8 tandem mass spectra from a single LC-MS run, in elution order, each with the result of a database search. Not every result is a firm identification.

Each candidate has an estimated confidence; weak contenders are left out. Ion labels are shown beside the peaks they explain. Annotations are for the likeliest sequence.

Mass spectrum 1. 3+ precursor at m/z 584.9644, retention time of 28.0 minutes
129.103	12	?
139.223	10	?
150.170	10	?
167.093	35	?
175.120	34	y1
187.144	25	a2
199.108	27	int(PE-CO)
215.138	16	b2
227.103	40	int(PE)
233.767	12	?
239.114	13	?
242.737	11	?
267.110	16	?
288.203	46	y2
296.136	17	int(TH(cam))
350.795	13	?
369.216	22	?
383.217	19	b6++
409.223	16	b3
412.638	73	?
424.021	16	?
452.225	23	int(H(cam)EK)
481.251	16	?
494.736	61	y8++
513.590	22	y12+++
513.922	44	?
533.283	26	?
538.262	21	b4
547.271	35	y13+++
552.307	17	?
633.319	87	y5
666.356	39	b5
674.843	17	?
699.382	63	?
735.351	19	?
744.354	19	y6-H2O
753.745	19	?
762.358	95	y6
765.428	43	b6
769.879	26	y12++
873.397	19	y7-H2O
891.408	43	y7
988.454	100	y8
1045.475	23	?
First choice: ITH(cam)EKVPEESEELR
Certainty: 50%
Runners-up: (cam)-ITHEKVPEESEELR 25%

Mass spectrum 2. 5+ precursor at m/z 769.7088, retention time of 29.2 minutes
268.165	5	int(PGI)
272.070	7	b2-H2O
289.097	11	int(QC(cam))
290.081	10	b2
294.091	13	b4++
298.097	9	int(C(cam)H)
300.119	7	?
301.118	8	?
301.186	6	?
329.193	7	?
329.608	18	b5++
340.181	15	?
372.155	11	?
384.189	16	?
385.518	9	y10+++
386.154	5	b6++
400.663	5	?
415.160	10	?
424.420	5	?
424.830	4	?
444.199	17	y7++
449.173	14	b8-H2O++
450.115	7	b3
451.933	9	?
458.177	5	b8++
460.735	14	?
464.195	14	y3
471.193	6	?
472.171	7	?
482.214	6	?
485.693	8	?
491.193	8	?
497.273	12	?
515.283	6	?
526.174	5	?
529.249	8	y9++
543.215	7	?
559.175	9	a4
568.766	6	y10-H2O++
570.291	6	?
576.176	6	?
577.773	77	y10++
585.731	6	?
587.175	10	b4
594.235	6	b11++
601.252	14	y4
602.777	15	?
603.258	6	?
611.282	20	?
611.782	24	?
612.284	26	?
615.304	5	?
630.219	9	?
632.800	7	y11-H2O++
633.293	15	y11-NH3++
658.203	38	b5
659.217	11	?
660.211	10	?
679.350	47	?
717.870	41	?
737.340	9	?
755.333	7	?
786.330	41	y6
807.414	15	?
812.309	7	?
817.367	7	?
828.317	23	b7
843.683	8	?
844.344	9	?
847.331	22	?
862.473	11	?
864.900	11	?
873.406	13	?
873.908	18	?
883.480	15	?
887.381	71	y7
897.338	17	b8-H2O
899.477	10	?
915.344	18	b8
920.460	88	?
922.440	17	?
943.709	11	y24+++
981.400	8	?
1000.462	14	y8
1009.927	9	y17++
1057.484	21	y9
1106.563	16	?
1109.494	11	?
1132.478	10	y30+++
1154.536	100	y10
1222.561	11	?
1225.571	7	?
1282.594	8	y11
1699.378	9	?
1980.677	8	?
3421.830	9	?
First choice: C(cam)EC(cam)HALGSTNGQC(cam)DVHTGQ(deam)C(cam)EC(cam)QPGITGQHC(cam)ER
Certainty: 45%
Runners-up: C(cam)EC(cam)HALGSTN(deam)GQC(cam)DVHTGQC(cam)EC(cam)QPGITGQHC(cam)ER 25%; C(cam)EC(cam)HALGSTNGQ(deam)C(cam)DVHTGQC(cam)EC(cam)QPGITGQHC(cam)ER 15%; C(cam)EC(cam)HALGSTNGQC(cam)DVHTGQC(cam)EC(cam)Q(deam)PGITGQHC(cam)ER 5%

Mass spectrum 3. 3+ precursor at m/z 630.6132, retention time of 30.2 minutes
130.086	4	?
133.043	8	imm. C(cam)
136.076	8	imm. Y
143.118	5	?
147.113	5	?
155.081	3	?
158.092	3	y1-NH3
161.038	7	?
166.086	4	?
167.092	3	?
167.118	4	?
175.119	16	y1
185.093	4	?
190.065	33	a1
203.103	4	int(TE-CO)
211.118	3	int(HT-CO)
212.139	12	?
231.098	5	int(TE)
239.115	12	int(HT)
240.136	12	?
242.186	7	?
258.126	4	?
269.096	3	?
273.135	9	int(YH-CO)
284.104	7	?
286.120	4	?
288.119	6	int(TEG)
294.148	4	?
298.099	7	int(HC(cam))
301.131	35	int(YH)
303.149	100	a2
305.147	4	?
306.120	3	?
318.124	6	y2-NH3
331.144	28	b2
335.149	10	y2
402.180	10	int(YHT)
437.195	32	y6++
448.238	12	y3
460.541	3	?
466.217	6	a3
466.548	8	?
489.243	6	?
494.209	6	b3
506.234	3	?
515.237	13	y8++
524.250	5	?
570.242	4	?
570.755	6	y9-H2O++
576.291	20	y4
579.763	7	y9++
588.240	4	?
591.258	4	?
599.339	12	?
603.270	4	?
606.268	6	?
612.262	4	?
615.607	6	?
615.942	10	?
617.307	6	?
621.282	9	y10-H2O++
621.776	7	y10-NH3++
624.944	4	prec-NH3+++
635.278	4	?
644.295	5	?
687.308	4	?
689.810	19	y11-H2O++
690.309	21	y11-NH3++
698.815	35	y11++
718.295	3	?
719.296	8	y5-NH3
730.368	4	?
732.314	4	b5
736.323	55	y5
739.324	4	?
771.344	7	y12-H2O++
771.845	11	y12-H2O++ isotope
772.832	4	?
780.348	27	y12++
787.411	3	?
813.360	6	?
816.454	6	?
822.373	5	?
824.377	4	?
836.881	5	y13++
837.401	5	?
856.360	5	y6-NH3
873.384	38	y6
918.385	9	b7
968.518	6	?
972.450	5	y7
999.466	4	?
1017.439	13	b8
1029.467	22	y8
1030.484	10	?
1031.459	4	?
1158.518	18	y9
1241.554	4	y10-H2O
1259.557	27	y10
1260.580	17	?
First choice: (cam)-C(cam)LYHTEGVHC(cam)QLC(cam)R
Certainty: 75%
Runners-up: nothing close

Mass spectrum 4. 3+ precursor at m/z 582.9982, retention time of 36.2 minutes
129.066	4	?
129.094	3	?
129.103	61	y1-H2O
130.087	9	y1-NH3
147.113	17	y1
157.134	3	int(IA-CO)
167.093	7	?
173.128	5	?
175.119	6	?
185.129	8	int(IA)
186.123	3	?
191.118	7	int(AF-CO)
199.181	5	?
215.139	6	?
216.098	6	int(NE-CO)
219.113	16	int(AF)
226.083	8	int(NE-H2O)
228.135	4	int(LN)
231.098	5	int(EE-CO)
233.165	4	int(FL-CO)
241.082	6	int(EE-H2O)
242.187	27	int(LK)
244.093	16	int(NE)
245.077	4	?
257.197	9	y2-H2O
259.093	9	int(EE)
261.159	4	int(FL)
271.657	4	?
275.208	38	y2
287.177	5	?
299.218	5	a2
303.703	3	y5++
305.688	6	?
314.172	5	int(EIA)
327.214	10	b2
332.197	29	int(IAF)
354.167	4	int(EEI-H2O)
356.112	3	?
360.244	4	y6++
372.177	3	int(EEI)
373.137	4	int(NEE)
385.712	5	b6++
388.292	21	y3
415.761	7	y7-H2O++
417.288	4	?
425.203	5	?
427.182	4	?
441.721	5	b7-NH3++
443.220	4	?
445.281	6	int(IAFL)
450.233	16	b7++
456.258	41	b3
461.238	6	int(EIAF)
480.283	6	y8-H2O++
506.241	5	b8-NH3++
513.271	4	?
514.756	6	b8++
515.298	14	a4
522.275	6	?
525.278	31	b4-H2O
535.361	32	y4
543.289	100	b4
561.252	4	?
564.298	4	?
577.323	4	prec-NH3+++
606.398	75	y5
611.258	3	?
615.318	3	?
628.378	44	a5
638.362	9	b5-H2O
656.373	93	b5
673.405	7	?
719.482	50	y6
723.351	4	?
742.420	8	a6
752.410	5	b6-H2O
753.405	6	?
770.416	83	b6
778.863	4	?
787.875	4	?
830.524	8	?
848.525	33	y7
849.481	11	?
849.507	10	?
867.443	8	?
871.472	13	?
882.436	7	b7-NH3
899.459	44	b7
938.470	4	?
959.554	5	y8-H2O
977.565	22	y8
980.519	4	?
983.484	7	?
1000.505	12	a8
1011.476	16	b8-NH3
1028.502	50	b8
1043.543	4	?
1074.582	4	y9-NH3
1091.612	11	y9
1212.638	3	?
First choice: (cam)-RIESLNEEIAFLKK
Certainty: 70%
Runners-up: nothing close

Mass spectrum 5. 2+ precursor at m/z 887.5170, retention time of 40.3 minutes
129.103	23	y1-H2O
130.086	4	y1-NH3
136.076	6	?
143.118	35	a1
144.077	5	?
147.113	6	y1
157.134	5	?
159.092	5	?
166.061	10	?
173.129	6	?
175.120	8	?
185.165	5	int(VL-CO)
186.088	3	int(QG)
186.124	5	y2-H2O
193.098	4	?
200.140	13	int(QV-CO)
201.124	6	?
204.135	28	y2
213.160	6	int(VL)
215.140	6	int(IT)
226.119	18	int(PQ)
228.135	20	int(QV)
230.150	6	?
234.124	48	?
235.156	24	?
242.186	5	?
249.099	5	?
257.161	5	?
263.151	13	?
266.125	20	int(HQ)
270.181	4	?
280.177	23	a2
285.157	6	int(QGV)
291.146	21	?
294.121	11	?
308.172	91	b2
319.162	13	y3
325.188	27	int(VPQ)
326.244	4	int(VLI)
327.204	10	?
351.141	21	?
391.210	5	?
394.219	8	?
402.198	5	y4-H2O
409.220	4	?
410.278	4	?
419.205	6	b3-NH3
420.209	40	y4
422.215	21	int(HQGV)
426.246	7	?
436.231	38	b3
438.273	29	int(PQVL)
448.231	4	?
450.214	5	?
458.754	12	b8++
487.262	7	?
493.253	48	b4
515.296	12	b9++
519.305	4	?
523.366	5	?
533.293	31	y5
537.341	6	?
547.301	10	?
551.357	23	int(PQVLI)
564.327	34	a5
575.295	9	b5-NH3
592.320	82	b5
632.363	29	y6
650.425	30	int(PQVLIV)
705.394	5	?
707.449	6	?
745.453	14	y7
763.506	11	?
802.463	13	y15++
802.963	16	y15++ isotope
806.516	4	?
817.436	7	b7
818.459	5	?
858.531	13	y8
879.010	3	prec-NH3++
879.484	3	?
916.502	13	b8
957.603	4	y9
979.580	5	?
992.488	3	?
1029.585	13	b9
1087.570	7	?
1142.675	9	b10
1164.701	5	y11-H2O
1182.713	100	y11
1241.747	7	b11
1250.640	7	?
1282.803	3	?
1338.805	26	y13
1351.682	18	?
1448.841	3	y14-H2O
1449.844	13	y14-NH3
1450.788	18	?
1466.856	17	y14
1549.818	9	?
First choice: (cam)-LHQGVPQVLIVITDGK
Certainty: 70%
Runners-up: LH(cam)QGVPQVLIVITDGK 10%

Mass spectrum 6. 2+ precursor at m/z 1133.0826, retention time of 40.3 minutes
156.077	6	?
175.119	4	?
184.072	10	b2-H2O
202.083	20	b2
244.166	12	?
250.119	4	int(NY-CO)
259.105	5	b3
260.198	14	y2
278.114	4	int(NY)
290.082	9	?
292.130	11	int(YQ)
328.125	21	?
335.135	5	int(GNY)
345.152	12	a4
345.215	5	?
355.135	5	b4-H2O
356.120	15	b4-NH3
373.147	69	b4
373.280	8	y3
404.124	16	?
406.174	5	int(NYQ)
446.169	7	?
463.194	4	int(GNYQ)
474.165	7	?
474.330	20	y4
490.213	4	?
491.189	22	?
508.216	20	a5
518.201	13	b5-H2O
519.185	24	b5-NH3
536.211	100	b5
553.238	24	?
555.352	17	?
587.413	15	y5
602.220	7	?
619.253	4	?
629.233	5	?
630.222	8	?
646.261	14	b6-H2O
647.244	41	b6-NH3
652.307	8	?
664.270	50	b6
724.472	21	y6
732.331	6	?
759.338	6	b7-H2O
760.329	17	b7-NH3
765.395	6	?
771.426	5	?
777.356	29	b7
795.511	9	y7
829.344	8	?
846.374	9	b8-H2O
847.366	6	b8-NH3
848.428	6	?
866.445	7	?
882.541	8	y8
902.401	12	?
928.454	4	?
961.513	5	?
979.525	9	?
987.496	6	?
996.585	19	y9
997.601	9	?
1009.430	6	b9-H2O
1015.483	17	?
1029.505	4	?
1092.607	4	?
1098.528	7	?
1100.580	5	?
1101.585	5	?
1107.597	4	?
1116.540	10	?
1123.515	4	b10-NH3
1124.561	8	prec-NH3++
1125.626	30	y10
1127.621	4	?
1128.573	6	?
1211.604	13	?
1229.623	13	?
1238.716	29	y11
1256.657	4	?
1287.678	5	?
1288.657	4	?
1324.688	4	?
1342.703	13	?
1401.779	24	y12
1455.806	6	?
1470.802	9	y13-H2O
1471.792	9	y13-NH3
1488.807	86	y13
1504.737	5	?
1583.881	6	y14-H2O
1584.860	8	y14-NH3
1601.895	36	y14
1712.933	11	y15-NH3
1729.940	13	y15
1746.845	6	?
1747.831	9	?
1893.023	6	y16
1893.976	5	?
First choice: (cam)-SGGNYQISYLENSAHLTILK
Certainty: 55%
Runners-up: nothing close

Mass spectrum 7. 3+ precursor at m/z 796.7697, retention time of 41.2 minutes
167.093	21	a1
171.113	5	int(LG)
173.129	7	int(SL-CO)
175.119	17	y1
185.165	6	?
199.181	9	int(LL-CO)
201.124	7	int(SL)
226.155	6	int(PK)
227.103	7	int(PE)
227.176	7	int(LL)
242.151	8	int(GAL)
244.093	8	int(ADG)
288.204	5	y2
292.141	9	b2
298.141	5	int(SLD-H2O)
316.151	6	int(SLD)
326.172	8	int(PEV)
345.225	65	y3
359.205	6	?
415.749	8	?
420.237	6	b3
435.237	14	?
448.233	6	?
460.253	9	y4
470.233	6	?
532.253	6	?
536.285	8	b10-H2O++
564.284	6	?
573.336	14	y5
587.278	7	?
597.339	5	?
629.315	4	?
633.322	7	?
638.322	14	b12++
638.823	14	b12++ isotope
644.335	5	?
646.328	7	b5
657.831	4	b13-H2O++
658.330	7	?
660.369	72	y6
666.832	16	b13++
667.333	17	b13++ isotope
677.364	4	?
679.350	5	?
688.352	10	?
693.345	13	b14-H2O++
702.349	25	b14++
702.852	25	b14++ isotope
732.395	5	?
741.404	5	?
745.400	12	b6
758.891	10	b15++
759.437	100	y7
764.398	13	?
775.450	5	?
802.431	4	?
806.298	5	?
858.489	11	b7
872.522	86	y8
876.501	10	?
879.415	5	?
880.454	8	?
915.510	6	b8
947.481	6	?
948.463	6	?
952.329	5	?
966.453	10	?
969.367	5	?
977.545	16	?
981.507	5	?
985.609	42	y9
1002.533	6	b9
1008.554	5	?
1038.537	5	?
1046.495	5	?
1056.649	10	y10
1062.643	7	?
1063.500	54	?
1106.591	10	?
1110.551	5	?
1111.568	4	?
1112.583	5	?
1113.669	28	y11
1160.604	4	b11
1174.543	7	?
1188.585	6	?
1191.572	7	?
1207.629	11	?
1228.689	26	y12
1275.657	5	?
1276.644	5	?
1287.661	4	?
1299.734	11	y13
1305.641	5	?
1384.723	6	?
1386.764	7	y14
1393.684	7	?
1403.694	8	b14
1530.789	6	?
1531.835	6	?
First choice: H(cam)PKPEVLGSSADGALLVSLDGLR
Certainty: 45%
Runners-up: (cam)-HPKPEVLGSSADGALLVSLDGLR 25%

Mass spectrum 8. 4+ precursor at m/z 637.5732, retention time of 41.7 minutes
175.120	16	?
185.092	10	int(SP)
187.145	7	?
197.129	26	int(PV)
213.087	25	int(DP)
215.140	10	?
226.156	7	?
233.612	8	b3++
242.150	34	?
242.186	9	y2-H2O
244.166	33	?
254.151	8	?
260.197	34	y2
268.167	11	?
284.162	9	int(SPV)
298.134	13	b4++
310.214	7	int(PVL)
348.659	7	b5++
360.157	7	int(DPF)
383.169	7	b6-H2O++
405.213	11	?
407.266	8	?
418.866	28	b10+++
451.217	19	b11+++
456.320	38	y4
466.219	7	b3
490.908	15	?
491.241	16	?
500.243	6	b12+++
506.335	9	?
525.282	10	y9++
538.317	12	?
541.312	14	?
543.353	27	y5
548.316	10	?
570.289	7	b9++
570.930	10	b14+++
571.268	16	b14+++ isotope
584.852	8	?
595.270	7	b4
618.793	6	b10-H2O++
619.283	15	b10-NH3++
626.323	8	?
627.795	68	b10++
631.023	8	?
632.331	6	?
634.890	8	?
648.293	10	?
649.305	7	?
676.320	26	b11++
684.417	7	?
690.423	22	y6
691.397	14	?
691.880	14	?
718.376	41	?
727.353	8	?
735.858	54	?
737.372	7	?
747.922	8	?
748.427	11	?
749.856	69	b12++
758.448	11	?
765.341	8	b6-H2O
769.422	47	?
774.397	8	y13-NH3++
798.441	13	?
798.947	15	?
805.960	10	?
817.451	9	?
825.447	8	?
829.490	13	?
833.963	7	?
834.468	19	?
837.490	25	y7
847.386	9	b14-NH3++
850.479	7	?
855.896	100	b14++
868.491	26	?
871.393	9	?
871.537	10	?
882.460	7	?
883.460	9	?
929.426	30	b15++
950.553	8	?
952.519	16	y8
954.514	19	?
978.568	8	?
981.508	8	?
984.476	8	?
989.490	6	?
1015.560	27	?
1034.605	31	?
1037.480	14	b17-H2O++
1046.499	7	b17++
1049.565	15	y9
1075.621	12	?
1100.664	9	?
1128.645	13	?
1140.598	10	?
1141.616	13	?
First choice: H(cam)RDETSLSRDPFPDFFSPVLK
Certainty: 40%
Runners-up: (cam)-HRDETSLSRDPFPDFFSPVLK 30%

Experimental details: The biological source of the sample is Sus scrofa domesticus. Experimental condition: material: decellularized heart extracellular matrix hydrogel. Proteins were subjected to digestion with trypsin. Data were collected with HCD fragmentation on Q Exactive HF.